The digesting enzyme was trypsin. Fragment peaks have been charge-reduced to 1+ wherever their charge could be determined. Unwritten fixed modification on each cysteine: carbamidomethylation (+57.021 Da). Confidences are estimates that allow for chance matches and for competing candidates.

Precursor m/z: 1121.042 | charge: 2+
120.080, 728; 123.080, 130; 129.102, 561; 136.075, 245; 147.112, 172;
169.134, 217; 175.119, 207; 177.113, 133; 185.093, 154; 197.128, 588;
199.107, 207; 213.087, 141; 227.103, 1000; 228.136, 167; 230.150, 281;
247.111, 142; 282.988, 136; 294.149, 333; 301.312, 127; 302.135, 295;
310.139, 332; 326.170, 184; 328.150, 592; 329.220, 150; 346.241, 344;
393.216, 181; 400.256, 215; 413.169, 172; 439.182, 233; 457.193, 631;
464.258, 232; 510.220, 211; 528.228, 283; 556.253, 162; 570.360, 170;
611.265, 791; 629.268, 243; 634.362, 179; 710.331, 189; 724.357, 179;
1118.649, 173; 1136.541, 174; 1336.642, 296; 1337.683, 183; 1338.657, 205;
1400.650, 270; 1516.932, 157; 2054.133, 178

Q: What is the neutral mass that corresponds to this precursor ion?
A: In daltons, 2240.069, from (m/z − 1.00728) × 2.

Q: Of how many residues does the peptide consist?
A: Length: 20 residues.

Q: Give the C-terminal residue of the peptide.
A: Lysine (K).

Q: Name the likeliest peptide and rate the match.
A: {"VPETEATITYVQCDGLAVM[+15.9949]K": 0.99}

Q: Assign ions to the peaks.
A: 129.102 is y1-H2O | 136.075 is imm. Y | 147.112 is y1 | 169.134 is a2 | 197.128 is b2 | 230.150 is y2-CH4SO | 294.149 is y2 | 302.135 is internal-TEA | 310.139 is internal-PET-H2O | 326.170 is b3 | 328.150 is internal-PET | 329.220 is y3-CH4SO | 393.216 is y3 | 400.256 is y4-CH4SO | 457.193 is internal-PETE | 464.258 is y4 | 528.228 is internal-PETEA | 570.360 is y6-CH4SO | 634.362 is y6 | 710.331 is b7-H2O | 1136.541 is y10 | 1400.650 is y12

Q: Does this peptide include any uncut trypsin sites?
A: No.

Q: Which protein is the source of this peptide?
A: Eukaryotic translation initiation factor 3 subunit H (LOC126911027, A0A2H1UZY3, Spodoptera frugiperda), residues 11 to 30.

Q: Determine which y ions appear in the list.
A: y1, y2, y3, y4, y6, y10 and y12.